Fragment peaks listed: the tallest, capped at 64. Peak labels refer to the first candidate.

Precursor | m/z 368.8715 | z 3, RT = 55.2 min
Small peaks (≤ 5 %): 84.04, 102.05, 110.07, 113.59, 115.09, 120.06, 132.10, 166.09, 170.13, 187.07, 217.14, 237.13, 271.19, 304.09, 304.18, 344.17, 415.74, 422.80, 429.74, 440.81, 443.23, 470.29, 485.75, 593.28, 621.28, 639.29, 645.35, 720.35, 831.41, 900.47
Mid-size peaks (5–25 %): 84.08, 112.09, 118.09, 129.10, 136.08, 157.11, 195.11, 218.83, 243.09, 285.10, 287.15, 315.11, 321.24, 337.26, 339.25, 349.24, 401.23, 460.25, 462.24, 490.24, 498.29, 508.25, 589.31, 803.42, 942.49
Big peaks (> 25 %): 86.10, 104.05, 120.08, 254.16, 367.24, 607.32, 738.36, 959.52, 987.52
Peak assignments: 118.09 (y(1)) | 460.25 (y(4)) | 607.32 (y(5)) | 738.36 (y(6)) | 254.16 (b(2)) | 367.24 (b(3)) | 498.29 (b(4)) | 645.35 (b(5)) | 401.23 (b(6)++) | 429.74 (b(7)++) | 987.52 (b(8)) | 443.23 (y(4)-NH3) | 589.31 (y(5)-H2O) | 720.35 (y(6)-H2O) | 237.13 (b(2)-NH3) | 349.24 (b(3)-H2O) | 485.75 (b(8)-NH3++) | 339.25 (a(3)) | 470.29 (a(4)) | 959.52 (a(8)) | 187.07 (int GE) | 304.18 (int FR) | 490.24 (int FRGE) | 84.04 (immonium E-H2O) | 86.10 (immonium L/I) | 102.05 (immonium E) | 104.05 (immonium M) | 112.09 (immonium R-NH3) | 120.08 (immonium F)
Rank 1: RPIMFRGEV
Confidence: very strong, 99%
Modifications: none
Molecular formula: C49H81N15O12S
Calculated monoisotopic mass: 1103.5910 Da
Precursor error: +1.5 ppm
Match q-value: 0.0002
From protein: Ras GTPase-activating protein-binding protein 1 (G3BP1, Q13283)
Taxon: Homo sapiens

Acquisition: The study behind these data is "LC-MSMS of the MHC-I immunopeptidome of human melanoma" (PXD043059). The sample derives from Homo sapiens. Experimental condition: extract: MHC class I immunoprecipitated peptides. Protease digestion: not performed. Data acquired on orbitrap.